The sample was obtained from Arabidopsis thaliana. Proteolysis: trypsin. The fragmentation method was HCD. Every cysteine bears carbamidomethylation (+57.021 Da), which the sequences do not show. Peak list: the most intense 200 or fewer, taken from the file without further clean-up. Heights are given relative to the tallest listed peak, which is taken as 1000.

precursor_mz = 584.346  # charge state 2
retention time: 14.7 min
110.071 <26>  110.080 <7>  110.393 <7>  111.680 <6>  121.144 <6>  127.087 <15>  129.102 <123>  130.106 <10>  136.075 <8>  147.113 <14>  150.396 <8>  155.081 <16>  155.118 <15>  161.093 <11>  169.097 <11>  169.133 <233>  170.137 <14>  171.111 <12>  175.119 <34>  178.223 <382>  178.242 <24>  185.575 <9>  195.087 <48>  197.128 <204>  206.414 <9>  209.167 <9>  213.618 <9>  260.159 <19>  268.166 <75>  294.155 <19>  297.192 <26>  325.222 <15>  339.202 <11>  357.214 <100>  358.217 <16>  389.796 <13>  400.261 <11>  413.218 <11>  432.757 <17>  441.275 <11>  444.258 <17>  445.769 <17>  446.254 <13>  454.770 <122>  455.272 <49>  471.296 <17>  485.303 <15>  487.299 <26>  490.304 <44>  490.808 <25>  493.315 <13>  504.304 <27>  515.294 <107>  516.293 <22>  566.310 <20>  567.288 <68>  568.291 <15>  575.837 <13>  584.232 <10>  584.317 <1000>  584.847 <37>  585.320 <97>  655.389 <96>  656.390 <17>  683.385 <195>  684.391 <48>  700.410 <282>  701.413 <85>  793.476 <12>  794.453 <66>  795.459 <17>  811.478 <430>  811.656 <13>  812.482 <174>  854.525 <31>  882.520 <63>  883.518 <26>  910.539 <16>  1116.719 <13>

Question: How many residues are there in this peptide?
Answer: A total of 12 residues.

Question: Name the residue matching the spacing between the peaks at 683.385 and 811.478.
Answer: The spacing comes out at 128.093. That corresponds to lysine (K), residue mass 128.095.

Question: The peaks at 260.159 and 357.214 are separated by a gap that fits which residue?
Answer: A difference of 97.055 is observed; it matches proline (P), residue mass 97.053.

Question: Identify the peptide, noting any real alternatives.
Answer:
1. RLSSAPAKPVAA (almost certain)

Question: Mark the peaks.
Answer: 161.09 (y2), 260.16 (y3), 268.17 (PVA internal), 297.19 (PAK internal), 325.22 (KPV internal), 339.20 (y4-H2O), 357.21 (y4), 358.22 (y4 M+1), 444.26 (b4), 445.77 (b9-H2O++), 446.25 (b9-NH3++), 454.77 (b9++), 455.27 (b9++ M+1), 487.30 (a5), 493.32 (PAKPV internal), 504.30 (b10++), 515.29 (b5), 516.29 (b5 M+1), 575.84 (prec-NH3++), 655.39 (a7), 656.39 (a7 M+1), 683.39 (b7), 684.39 (b7 M+1), 793.48 (b8-H2O), 794.45 (b8-NH3), 795.46 (b8-NH3 M+1), 811.48 (b8), 812.48 (b8 M+1)

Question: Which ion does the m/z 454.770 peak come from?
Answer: What appears at m/z 454.770 is b9++, namely the first 9 residues (RLSSAPAKP), charge 2+.

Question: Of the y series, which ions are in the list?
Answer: y2, y3 and y4.

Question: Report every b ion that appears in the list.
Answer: b4, b5, b7, b8, b9 and b10.

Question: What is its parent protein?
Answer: Small ribosomal subunit protein eS6y (RPS6B, P51430), residues 238 to 249; the same sequence is also encoded elsewhere (other genes: 1).